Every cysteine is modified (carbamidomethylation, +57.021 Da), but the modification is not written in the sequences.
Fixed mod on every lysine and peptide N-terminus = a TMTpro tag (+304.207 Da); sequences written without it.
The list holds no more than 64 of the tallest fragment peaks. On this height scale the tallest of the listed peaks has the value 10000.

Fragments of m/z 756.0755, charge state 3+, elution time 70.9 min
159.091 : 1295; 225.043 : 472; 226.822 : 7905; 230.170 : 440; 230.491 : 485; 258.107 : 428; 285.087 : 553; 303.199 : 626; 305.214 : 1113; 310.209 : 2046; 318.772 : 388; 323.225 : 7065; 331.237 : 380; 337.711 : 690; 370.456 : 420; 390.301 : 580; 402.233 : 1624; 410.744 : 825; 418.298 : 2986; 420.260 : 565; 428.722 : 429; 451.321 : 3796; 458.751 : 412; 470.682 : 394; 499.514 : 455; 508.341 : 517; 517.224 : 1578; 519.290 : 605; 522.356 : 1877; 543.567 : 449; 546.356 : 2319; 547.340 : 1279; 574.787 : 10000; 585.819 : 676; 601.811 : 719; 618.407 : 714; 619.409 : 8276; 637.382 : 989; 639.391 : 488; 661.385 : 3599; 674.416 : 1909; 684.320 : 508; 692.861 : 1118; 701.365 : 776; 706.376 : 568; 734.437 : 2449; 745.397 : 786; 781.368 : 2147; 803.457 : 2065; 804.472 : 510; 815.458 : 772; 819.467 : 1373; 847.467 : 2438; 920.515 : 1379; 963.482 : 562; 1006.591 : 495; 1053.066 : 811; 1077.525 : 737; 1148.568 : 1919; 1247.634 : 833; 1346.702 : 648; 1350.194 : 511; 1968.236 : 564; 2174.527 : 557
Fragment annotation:
y1 +K	451.321
y2 +A	522.356
y3 +P	619.409
y3++	310.209
y4 +D	734.437
y5 +W	920.515
b1 +L	418.298
b2 +Q	546.356
b3 +Q	674.416
b4 +E	803.457
b5 +C	963.482
b6 +N	1077.525
b7 +A	1148.568
b8 +V	1247.634
b9 +V	1346.702
a1	390.301
imm W	159.091
intact tag	305.214
Sequences that fit: {"LQQECNAVVWDPAK": "near certain"}
Molecular formula: C88[13C]14H162N22[15N]4O29S | Precursor mass error: -1.2 ppm | Share of listed intensity explained: 38% | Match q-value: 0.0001 | Observed mass: 2265.205 Da

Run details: Digested with trypsin. The instrument was Orbitrap Fusion Lumos.